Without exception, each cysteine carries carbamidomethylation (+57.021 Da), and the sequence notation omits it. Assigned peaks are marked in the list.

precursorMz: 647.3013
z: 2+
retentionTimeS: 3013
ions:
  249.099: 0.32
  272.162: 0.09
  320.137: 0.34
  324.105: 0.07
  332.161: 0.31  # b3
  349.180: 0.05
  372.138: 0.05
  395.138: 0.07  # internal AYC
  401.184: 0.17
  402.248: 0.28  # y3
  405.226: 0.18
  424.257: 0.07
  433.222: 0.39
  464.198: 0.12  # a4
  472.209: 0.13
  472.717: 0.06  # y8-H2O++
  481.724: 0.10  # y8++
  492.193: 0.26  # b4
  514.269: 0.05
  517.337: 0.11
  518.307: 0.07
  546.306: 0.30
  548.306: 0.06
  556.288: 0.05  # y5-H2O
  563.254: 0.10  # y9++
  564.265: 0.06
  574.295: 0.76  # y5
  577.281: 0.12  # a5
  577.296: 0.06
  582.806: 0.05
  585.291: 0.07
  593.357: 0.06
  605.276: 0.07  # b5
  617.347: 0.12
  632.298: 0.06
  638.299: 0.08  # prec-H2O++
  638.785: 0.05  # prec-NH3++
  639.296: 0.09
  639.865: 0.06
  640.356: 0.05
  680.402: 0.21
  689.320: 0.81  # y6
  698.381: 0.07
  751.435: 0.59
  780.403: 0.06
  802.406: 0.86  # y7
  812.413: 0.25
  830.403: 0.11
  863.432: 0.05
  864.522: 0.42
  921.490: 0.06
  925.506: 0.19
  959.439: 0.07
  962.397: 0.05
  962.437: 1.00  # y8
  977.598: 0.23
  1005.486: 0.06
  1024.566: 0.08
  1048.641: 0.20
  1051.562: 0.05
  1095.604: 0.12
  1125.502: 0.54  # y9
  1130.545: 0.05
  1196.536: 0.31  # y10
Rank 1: PAYCLDGDNIR
Confidence in the match: 99%
Lower-ranked matches: none
Chemical formula: C54H84N16O19S | Calculated monoisotopic mass: 1292.5819 Da | Error: +4.7 ppm | Share of listed intensity explained: 50% | Bond coverage: 7 of 10 | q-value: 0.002 | Neutral mass: 1292.588 Da | Specificity: one end was not made by the enzyme | Order not shown by the fragments: G7-D8, N9-R11

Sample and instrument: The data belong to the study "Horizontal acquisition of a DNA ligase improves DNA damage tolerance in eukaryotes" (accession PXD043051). The sample was obtained from Adineta vaga. The sample: material: whole animal soluble protein extract. Digestion enzyme: trypsin. Recorded on timsTOF Pro.